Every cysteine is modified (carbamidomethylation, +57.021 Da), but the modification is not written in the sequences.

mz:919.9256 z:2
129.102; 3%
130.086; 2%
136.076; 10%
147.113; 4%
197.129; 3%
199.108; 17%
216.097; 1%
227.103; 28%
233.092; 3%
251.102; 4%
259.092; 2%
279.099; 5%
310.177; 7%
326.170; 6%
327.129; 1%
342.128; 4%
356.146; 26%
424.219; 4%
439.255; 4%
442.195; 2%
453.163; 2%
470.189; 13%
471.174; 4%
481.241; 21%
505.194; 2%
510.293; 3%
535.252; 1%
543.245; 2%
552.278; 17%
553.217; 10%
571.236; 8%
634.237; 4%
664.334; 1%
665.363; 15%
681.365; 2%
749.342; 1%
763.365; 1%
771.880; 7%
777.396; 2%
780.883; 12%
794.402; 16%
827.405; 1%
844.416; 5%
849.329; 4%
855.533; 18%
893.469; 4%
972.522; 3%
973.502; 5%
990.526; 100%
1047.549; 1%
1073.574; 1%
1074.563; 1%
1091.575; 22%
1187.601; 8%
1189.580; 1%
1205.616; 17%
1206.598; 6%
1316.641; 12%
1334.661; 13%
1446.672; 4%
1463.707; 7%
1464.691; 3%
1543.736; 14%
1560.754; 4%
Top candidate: YDPEENTPVELAGNYK (99%)
Modified residues: none
Share of listed intensity explained: 88%
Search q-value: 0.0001
From protein: Tetratricopeptide repeat protein 4-like (LOC113494185, A0A7E5VIU9)
Protein positions: 82-97
Species: Trichoplusia ni
Observed mass: 1837.837 Da
Peaks accounted for: y1-H2O = 129.102 | y1-NH3 = 130.086 | imm(Y) = 136.076 | y1 = 147.113 | internal PV = 197.129 | internal TP = 199.108 | internal NT = 216.097 | internal PE = 227.103 | a2 = 251.102 | internal EE = 259.092 | b2 = 279.099 | y2 = 310.177 | internal PVE = 326.170 | internal DPE = 342.128 | internal PEE = 356.146 | y3 = 424.219 | internal PVEL = 439.255 | internal ENTP = 442.195 | internal PEEN = 470.189 | internal DPEE = 471.174 | y4 = 481.241 | b4 = 505.194 | internal PVELA = 510.293 | y5-NH3 = 535.252 | y5 = 552.278 | internal PEENT = 571.236 | b5 = 634.237 | y6 = 665.363 | y14-H2O(2+) = 771.880 | y14(2+) = 780.883 | y7 = 794.402 | b7 = 849.329 | y8 = 893.469 | y9-H2O = 972.522 | y9-NH3 = 973.502 | y9 = 990.526 | y10-H2O = 1073.574 | y10 = 1091.575 | y11-H2O = 1187.601 | y11 = 1205.616 | y12-H2O = 1316.641 | y12 = 1334.661 | y13-NH3 = 1446.672 | y13 = 1463.707 | y14-NH3 = 1543.736 | y14 = 1560.754

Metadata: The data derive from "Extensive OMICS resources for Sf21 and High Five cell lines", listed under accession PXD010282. Organisms in this study: Spodoptera frugiperda and Trichoplusia ni. The sample: strain: High Five; material: cells; extract: tryptic peptides, high pH reversed-phase prefractionated; method: MaxQuant Andromeda peak list, HCD FTMS. Digestion was done with trypsin. The peak lists were processed by MaxQuant, which moves fragments of known charge to their 1+ m/z.